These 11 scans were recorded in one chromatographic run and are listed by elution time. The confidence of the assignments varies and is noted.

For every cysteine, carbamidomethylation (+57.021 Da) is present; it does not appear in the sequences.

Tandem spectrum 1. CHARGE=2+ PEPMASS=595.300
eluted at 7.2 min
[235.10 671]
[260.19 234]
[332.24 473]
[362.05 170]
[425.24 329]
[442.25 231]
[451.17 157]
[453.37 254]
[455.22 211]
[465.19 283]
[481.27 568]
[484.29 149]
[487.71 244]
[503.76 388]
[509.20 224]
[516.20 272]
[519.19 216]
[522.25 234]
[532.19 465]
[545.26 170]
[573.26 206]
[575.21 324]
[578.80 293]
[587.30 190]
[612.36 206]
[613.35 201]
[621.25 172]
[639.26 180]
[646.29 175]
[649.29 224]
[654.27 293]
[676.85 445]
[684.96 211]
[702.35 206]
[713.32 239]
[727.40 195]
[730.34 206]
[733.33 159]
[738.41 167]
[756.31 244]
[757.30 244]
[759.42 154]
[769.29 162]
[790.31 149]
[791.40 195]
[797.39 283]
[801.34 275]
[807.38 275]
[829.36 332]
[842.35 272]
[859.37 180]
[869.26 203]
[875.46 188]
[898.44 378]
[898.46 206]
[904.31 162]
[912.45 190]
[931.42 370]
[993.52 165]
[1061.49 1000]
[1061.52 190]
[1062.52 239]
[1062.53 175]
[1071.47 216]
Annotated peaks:
260.19	y2 +LK
797.39	y7
898.46	y8 +T
1061.52	y9 +Y
730.34	b6
859.37	b7 +E
522.25	b9++ +AL
442.25	y4-H2O
713.32	b6-NH3
842.35	b7-NH3
1062.52	y9 isotope
Proposed peptide: KYTSSYEALK [fairly confident, 90%]
PTMs: none | Molecular formula: C54H84N12O18 | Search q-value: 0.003

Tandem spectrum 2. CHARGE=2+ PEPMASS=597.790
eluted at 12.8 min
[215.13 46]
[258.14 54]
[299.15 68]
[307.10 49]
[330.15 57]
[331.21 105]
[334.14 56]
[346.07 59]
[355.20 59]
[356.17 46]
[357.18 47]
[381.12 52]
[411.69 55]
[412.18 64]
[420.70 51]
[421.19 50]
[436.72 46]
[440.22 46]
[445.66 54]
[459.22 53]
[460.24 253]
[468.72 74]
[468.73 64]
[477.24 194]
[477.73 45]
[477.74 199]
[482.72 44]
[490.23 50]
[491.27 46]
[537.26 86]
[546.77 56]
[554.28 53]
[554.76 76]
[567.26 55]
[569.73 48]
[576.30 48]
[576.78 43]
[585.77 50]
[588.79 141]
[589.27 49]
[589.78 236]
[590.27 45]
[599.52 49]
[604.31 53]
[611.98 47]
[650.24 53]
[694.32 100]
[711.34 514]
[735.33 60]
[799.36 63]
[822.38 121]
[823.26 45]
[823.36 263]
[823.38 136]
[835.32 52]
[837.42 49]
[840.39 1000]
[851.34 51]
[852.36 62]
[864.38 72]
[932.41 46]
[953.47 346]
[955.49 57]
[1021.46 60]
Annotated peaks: none made
Proposed peptide: no reliable match

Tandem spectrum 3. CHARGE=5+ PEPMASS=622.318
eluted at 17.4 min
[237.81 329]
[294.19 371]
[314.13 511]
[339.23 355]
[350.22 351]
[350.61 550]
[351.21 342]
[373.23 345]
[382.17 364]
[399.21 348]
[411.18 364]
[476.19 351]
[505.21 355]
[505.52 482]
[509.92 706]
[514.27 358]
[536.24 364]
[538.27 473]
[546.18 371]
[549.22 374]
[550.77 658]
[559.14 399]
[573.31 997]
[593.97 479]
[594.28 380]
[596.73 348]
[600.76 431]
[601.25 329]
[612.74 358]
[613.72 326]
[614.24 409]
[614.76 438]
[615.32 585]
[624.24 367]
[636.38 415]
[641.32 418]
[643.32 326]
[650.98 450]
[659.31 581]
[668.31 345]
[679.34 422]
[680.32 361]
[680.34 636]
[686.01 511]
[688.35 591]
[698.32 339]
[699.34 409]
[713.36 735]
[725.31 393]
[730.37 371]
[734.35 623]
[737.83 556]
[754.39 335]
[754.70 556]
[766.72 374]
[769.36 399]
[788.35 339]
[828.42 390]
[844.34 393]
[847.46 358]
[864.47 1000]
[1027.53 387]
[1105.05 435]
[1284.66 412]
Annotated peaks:
573.31	y5
351.21	y6++ +K
864.47	y7 +Y
1027.53	y8 +Y
514.27	y8++
1284.66	y11 +SGI
737.83	b14++
847.46	y7-NH3
Proposed peptide: EKDLAVHQTGHNSGVIHSGIYYKPESLK [tentative, 60%]

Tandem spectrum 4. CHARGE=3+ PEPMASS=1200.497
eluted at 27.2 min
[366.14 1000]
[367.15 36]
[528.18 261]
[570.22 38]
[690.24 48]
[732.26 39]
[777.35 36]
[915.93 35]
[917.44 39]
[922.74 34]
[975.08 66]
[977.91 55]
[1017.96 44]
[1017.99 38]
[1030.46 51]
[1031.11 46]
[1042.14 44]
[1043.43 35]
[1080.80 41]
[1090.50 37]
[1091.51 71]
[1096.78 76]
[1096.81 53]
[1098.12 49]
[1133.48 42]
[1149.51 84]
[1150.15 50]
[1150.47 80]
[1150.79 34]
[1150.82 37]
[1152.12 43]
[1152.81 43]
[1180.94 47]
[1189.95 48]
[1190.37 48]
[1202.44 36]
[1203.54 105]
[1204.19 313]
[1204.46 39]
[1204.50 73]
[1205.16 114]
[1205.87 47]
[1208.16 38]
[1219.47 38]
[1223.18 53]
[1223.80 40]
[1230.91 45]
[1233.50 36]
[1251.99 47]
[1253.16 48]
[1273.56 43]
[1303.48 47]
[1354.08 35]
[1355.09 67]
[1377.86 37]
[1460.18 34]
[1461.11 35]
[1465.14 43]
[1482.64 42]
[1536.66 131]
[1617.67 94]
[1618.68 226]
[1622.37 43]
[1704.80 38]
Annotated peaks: none made
Proposed peptide: not identified

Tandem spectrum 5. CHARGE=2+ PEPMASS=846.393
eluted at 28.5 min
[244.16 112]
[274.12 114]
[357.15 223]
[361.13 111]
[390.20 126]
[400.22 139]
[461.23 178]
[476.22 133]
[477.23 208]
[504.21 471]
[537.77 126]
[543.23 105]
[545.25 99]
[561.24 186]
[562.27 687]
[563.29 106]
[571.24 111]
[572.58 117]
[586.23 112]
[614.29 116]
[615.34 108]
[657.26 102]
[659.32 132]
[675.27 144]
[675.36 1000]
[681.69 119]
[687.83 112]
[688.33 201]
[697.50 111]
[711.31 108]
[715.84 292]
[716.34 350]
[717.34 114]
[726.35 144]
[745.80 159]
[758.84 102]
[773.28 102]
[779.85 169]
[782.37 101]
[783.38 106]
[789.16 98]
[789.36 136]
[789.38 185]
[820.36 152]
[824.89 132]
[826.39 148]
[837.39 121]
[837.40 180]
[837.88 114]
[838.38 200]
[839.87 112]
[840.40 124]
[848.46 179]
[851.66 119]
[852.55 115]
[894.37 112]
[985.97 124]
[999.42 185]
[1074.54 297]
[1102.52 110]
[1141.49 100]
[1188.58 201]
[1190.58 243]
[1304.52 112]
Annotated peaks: none made
Proposed peptide: no peptide assigned

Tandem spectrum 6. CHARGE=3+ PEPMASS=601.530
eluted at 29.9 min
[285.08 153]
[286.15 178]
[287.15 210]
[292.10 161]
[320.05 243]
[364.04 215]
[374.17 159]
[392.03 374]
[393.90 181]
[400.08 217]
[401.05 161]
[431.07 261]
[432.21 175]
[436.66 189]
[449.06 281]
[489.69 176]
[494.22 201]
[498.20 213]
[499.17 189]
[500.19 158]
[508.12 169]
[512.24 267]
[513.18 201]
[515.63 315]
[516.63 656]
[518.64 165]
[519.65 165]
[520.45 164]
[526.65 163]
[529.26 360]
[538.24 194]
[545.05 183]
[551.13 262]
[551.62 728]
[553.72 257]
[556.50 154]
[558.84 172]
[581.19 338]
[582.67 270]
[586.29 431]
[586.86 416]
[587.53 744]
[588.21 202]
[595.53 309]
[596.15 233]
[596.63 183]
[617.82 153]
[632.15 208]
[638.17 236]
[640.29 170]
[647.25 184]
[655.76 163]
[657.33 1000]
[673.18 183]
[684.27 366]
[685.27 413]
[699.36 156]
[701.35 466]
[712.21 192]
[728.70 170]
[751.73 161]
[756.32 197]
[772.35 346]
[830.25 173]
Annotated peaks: none made
Proposed peptide: unassigned

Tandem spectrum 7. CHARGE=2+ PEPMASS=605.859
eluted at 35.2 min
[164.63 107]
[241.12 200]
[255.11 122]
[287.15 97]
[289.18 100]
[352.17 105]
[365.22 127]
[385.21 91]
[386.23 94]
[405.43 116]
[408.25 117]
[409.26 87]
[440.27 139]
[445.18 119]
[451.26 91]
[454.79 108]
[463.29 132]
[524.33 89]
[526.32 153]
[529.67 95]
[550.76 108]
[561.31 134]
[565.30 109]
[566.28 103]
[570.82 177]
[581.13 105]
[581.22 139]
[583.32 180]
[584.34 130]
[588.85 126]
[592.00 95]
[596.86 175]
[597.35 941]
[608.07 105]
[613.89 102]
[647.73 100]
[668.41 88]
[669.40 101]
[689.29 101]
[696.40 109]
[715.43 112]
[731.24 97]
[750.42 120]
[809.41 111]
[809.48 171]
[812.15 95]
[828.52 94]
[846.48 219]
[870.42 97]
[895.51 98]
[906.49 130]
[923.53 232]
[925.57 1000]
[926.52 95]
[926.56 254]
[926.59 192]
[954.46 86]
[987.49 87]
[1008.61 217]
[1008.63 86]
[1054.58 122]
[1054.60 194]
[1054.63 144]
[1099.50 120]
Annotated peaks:
715.43	y6
828.52	y7 +L
925.57	y8 +P
463.29	y8++
1054.63	y9 +E
583.32	b5
696.40	b6 +L
809.48	b7 +I
923.53	b8 +N
385.21	y3-NH3
565.30	b5-H2O
566.28	b5-NH3
906.49	b8-NH3
668.41	a6
596.86	precursor-H2O++
597.35	precursor-NH3++
Proposed peptide: REPLSLINLR [confident, 98%]
PTMs: none | Molecular formula: C53H95N17O15 | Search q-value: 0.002

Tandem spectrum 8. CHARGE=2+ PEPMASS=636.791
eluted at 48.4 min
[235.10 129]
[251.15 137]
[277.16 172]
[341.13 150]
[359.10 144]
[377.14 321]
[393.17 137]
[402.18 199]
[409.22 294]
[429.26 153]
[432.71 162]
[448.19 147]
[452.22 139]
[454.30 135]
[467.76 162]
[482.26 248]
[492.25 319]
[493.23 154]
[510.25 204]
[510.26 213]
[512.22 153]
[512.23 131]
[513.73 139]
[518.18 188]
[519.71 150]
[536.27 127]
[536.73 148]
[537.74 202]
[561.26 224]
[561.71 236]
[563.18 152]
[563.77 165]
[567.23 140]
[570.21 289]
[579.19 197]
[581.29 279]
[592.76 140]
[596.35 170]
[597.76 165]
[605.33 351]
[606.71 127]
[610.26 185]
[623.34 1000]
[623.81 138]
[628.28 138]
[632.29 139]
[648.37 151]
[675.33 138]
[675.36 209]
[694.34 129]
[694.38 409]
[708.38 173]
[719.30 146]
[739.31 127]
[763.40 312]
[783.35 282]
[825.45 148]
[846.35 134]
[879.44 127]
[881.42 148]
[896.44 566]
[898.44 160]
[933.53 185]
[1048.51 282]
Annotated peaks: none made
Proposed peptide: no peptide assigned

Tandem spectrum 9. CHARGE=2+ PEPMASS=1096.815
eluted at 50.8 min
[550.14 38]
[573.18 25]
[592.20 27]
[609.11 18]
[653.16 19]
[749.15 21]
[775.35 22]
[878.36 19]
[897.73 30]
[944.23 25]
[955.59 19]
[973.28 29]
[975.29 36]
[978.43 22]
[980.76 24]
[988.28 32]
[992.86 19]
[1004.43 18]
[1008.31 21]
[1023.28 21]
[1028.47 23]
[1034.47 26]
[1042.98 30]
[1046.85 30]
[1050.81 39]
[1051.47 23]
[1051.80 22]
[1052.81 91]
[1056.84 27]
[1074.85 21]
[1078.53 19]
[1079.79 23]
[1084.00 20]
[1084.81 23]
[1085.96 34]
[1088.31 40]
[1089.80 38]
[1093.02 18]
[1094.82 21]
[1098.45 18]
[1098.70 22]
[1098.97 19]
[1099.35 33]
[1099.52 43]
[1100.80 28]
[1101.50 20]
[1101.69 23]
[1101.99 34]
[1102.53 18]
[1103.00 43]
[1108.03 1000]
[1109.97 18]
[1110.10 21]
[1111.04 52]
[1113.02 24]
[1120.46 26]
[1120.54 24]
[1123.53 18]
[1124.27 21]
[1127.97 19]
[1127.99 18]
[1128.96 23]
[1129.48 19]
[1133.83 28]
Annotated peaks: none made
Proposed peptide: no reliable match

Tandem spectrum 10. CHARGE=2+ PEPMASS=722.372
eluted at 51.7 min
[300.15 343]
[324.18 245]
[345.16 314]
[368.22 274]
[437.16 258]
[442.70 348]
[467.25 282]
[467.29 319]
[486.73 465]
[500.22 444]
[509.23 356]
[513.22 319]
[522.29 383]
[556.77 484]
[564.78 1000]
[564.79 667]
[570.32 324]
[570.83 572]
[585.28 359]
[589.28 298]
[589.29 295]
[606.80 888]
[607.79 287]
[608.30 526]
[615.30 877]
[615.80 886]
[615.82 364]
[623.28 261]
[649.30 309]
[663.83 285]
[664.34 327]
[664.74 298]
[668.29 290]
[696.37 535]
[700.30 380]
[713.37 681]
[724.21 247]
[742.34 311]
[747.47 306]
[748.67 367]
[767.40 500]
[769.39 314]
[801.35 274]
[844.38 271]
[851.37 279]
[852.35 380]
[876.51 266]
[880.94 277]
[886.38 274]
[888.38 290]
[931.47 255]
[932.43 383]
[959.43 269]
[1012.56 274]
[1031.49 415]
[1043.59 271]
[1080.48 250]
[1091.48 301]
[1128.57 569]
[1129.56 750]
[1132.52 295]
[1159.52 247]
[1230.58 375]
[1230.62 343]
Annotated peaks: none made
Proposed peptide: not identified

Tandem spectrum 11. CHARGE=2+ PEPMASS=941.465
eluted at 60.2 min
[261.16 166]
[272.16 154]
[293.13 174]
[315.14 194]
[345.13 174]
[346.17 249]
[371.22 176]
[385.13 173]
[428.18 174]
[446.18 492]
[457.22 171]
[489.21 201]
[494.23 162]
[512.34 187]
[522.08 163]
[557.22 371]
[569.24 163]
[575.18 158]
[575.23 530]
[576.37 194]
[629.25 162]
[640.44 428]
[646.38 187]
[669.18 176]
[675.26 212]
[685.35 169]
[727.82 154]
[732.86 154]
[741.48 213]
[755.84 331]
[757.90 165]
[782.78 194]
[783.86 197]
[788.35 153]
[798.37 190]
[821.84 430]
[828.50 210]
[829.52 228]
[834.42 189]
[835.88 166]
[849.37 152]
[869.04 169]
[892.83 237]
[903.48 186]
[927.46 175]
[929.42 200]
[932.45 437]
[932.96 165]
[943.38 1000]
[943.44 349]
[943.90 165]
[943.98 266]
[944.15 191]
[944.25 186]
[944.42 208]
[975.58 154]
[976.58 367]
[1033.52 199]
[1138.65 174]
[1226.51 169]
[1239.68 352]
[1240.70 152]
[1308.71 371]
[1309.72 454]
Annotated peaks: none made
Proposed peptide: no peptide assigned

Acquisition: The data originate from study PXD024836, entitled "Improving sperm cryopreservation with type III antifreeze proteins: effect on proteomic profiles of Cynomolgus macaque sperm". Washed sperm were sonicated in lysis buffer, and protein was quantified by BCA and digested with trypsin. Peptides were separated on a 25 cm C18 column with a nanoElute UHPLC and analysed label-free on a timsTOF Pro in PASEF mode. Conditions of this sample: organism: Macaca fascicularis; material: sperm. Digestion protease: trypsin. MS used: timsTOF Pro.